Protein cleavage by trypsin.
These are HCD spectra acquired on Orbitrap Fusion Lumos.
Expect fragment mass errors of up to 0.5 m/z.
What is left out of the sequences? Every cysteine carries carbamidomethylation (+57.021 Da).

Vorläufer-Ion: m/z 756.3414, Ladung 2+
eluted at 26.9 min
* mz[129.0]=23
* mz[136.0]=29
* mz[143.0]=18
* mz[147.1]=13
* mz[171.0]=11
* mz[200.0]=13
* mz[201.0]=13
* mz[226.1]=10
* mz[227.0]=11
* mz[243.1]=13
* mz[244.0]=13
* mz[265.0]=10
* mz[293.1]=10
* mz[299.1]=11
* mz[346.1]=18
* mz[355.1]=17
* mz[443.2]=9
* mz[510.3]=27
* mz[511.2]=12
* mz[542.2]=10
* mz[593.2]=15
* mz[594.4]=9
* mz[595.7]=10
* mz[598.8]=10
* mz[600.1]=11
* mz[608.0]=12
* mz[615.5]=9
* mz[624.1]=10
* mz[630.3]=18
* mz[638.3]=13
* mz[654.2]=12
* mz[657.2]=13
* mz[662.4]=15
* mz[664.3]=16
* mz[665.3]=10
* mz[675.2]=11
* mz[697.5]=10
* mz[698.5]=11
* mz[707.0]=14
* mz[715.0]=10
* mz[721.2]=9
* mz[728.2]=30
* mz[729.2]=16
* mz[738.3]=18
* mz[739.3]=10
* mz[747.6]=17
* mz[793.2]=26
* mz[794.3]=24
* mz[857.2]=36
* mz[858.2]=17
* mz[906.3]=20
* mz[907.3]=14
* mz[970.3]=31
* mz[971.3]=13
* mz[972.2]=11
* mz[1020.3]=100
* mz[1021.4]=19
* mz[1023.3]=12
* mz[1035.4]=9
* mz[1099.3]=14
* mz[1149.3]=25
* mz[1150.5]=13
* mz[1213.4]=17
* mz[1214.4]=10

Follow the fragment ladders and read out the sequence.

With m/z 756.3414 and charge 2+, the precursor has a neutral mass of 1510.668 Da.

y-ion series, C-terminus onward, starting at 19.018 (water plus a proton):
y1 147.1: +128.1 = K/Q
y ion 657.2: +510.1 = an open gap
y ion 728.2: +71.0 = A
y ion 857.2: +129.0 = E
y ion 970.3: +113.1 = L/I
y ion 1099.3: +129.0 = E
y ion 1213.4: +114.1 = N
Gap from the last y ion to MH+: 298.3 = an open gap

From a start of one proton (1.007), the b ions read from the N-terminal end:
b2 171.0: +170.0 = possibly A + V, or G + L/I
b3 299.1: +128.1 = K/Q
b5 542.2: +243.1 = possibly D + K/Q, or E + N, or G + W, or R + S
b ion 1149.3: +607.1 = an open gap
Between the last b ion and the whole peptide (MH+ - H2O): 344.4 = an open gap

Joining the ladders at b 1149.3 and y 657.2: 293.8 = possibly F + F, or F + M(+15.99), or M + Y, or M(+15.99) + M(+15.99)
Joining the ladders at b 1149.3 and y 147.1: 216.3 = possibly D + T, or E + S

Result: [170.0](K/Q)NELEA[293.8][216.3](K/Q), incomplete where a mass is shown. I and L are not distinguished.

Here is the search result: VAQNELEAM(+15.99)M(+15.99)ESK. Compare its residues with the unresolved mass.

170.0: VA, 170.106 by calculation
293.8: M(+15.99)M(+15.99), 294.071 by calculation
216.3: ES, 216.075 by calculation
Its calculated mass is 1510.664 Da, and the precursor gives 1510.668.

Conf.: 0.99
Peak annotations: 129.0: y1-H2O; 143.0: a2; 147.1: y1; 171.0: b2; 299.1: b3; 542.2: b5; 657.2: y5; 707.0: y12++; 728.2: y6; 729.2: y6 iso1; 857.2: y7; 858.2: y7 iso1; 970.3: y8; 971.3: y8 iso1; 1099.3: y9; 1149.3: b10; 1150.5: b10 iso1; 1213.4: y10; 1214.4: y10 iso1